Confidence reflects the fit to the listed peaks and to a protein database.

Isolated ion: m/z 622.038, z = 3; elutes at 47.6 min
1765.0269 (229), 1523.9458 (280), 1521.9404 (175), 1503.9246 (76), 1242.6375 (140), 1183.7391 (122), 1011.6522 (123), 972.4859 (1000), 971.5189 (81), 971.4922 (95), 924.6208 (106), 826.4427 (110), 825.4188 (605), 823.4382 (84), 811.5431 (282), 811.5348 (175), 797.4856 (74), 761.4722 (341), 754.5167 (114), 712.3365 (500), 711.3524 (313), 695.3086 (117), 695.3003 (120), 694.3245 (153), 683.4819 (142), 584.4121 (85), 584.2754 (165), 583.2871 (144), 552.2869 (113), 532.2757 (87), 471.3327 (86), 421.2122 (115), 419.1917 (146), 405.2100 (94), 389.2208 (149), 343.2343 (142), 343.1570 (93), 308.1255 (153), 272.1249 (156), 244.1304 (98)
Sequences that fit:
  VGDAPQLTASLGAVLKPVK	99%
Mods: none
Calculated monoisotopic mass: 1863.0829 Da
Bond coverage: 12 of 18
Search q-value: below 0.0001
Order not fixed by the main ion series: G2-D3, P5-L7, T8-A9, P17-K19
Matched peaks: 761.4722 [y15^2+], 811.5431 [y8], 1765.0269 [y18], 1521.9404 [y15], 272.1249 [b3], 683.4819 [y6], 343.2343 [y3], 1011.6522 [y10], 1183.7391 [y12], 754.5167 [y7], 924.6208 [y9], 244.1304 [a3], 343.1570 [b4], 471.3327 [y4], 584.4121 [y5], 1503.9246 [y15-18]

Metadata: Organism(s): Chryseobacterium nematophagum. Sample conditions: material: culture supernatant (secreted proteins); time: overnight culture; extract: TCA precipitation. Digestion: trypsin. Spectra were acquired on timsTOF HT.